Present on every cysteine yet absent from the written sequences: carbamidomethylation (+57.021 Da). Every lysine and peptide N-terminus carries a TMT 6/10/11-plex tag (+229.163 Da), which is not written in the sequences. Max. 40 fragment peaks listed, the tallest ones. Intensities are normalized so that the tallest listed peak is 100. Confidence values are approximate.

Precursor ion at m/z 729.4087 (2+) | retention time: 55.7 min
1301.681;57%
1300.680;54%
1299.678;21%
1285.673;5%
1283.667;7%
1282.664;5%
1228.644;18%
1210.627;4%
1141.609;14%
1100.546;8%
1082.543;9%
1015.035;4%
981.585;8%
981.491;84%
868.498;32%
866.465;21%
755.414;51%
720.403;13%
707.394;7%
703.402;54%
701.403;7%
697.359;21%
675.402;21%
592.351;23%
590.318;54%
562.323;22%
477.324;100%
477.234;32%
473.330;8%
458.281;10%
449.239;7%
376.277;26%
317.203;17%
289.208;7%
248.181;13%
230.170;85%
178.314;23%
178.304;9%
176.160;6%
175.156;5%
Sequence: SCLIYDTK
Conf.: very high, 99%
Mods: only the fixed ones
Monoisotopic mass: 1456.8001 Da
Error: +1.9 ppm
Bond coverage: 7 of 7
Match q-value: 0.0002
Measured neutral mass: 1456.803 Da
Residues the ladder does not order: none
What each peak is: 477.324 -> y(2); 230.170 -> intact tag; 981.491 -> b(6); 703.402 -> b(4); 590.318 -> b(3); 755.414 -> y(4); 868.498 -> y(5); 477.234 -> b(2); 376.277 -> y(1); 592.351 -> y(3); 562.323 -> a(3); 675.402 -> a(4); 866.465 -> b(5); 317.203 -> b(1); 1141.609 -> y(7); 720.403 -> precursor-H2O^2+; 1082.543 -> b(7); 981.585 -> y(6); 449.239 -> a(2); 289.208 -> a(1)

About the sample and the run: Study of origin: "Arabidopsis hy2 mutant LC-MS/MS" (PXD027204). The biological source of the sample is Arabidopsis thaliana. enzyme=trypsin. Spectra were acquired by HCD fragmentation; the instrument was Orbitrap Fusion Lumos.